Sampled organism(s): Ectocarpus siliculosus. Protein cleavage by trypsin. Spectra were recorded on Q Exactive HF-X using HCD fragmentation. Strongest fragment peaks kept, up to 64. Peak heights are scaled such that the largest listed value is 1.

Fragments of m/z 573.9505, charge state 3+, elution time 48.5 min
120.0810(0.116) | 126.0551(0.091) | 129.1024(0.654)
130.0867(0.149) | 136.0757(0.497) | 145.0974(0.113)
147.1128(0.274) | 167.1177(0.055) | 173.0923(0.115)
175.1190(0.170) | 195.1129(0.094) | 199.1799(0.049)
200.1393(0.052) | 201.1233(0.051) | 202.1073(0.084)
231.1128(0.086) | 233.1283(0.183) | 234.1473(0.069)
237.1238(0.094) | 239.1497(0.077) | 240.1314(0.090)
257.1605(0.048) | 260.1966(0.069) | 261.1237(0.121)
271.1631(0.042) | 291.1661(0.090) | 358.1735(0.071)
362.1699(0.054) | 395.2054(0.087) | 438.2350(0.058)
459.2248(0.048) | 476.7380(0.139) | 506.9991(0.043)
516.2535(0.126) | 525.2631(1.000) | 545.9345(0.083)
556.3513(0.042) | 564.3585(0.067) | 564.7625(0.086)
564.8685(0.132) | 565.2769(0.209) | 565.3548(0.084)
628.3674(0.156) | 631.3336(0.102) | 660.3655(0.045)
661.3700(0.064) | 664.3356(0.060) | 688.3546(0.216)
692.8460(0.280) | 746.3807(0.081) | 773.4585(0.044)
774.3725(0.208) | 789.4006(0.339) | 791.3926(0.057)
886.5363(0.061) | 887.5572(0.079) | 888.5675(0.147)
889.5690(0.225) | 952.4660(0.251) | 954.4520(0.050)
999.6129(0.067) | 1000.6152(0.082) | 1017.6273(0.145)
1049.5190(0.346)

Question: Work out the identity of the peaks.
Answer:
120.0810: immonium F
129.1024: y1-H2O
130.0867: y1-NH3
136.0757: immonium Y
145.0974: a2
147.1128: y1
173.0923: b2
234.1473: y2
291.1661: y3
438.2350: y4
664.3356: y11^2
692.8460: y12^2
774.3725: y13^2

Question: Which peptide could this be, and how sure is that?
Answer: ATYGYDQRVEVFGSK
Reliability: almost certain, 99%

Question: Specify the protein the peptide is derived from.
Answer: Inositol 2-dehydrogenase (Esi_0022_0162, D8LIK6), residues 235 to 249.

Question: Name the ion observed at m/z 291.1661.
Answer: At m/z 291.1661: y3, corresponding to the last 3 residues (GSK), charge 1+.

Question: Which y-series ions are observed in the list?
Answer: y1, y2, y3, y4, y11, y12 and y13.